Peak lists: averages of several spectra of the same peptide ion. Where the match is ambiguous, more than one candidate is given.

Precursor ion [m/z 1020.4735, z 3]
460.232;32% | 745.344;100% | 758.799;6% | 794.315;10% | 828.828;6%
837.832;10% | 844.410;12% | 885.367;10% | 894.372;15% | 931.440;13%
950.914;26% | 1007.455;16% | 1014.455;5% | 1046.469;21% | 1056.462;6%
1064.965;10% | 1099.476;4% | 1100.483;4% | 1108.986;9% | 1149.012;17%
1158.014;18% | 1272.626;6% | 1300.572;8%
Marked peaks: 745.344 -> y7; 460.232 -> y4; 950.914 -> b16(2+); 1046.469 -> y10; 1158.014 -> b20(2+); 1149.012 -> b20-18(2+); 1007.455 -> b17(2+); 894.372 -> b15(2+); 931.440 -> y9; 844.410 -> y8; 1064.965 -> b18(2+); 837.832 -> b14(2+); 885.367 -> b15-18(2+); 794.315 -> b13(2+); 1300.572 -> b23(2+); 1272.626 -> y12; 758.799 -> b12(2+); 1056.462 -> b8; 828.828 -> b14-18(2+); 1014.455 -> precursor-18(3+); 1099.476 -> b19-18(2+)
Assignment: LHFHDC[Carbamidomethyl]FVQGC[Carbamidomethyl]DASLLLDSVPGMPSEK
Probability: 0.90
Mods: carbamidomethylation on C6 and carbamidomethylation on C11 | Molecular formula: C133H203N35O42S3 | Residues the ladder does not order: L1-V8, Q9-D12, P21-M23, P24-K27

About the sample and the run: The sample was obtained from Zea mays. Fragmentation by CID.